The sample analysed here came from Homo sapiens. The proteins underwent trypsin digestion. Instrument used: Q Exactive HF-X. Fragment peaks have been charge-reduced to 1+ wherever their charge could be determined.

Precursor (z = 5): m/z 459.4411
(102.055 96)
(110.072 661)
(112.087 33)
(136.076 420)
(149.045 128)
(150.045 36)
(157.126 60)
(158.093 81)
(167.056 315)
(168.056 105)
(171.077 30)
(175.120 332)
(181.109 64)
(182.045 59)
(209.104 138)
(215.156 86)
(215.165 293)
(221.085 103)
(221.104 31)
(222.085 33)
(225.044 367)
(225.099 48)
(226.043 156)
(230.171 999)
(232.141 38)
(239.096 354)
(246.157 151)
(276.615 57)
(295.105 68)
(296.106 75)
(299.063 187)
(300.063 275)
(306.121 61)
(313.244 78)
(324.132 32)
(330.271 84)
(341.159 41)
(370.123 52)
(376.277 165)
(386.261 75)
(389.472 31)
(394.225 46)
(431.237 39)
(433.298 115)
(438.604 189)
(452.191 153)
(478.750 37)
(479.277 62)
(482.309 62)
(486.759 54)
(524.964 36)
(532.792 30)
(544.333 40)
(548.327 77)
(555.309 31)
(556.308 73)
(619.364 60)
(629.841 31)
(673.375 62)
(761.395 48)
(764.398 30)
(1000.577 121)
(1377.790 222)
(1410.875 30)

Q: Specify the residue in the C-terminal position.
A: R, arginine.

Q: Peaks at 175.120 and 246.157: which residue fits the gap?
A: The gap is 71.037, which matches alanine (A), residue mass 71.037.

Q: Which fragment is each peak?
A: {"175.120": "y1", "246.157": "y2", "431.237": "y4", "532.792": "y7++", "209.104": "b2", "324.132": "b3", "452.191": "b4", "486.759": "b6++", "158.093": "y1-NH3", "1000.577": "y7-CH4SO", "306.121": "b3-H2O", "181.109": "a2", "102.055": "imm(E)", "110.072": "imm(H)", "112.087": "imm(R-NH3)", "136.076": "imm(Y)", "230.171": "whole tag"}

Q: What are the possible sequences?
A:
1) HADQYK[TMT6plex]EQM[Oxidation]EK[TMT6plex]ANAR - 99%

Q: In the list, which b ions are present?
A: b2, b3, b4 and b6.

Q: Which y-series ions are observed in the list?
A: y1, y2, y4 and y7.

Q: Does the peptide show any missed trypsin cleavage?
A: Count: 2. Location: after K6 and K11.

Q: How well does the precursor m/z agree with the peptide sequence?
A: Error in ppm: +0.2 (calculated m/z 459.4410).